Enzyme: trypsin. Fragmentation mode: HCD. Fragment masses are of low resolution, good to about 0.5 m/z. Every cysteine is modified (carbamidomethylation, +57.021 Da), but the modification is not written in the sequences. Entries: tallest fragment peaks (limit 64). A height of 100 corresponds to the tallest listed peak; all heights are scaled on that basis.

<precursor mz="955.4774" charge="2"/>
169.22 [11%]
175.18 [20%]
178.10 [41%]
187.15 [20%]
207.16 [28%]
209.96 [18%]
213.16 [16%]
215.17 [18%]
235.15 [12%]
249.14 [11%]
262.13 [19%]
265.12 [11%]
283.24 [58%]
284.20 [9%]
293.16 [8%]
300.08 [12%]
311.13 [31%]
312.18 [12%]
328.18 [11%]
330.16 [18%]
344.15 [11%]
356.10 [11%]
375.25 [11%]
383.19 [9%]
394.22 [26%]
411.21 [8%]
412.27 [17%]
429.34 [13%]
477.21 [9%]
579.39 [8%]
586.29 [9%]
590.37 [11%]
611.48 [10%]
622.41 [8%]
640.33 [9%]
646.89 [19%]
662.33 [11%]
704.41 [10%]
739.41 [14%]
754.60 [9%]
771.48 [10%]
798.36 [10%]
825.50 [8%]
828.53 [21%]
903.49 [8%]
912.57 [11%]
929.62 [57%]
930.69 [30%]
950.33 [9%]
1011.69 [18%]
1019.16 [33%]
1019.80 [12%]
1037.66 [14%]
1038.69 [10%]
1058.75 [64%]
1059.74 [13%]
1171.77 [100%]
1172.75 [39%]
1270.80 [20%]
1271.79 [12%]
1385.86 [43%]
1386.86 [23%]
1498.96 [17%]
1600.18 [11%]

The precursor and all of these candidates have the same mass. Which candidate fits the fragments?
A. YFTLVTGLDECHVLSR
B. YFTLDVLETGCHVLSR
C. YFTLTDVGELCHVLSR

B. Matched ions (b and y): 10 for A, 18 for B and 10 for C.

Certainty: firm
Ion assignments:
  175.18 y1 +R
  375.25 y3 +LS
  611.48 y5 +HV
  771.48 y6 +C
  828.53 y7 +G
  929.62 y8 +T
  1058.75 y9 +E
  1171.77 y10 +L
  1270.80 y11 +V
  1385.86 y12 +D
  1498.96 y13 +L
  311.13 b2 +YF
  412.27 b3 +T
  640.33 b5 +LD
  739.41 b6 +V
  912.57 y8-NH3
  394.22 b3-H2O
  622.41 b5-H2O
  283.24 a2
  930.69 y8 M+1
  1059.74 y9 M+1
  1172.75 y10 M+1
  1271.79 y11 M+1
  1386.86 y12 M+1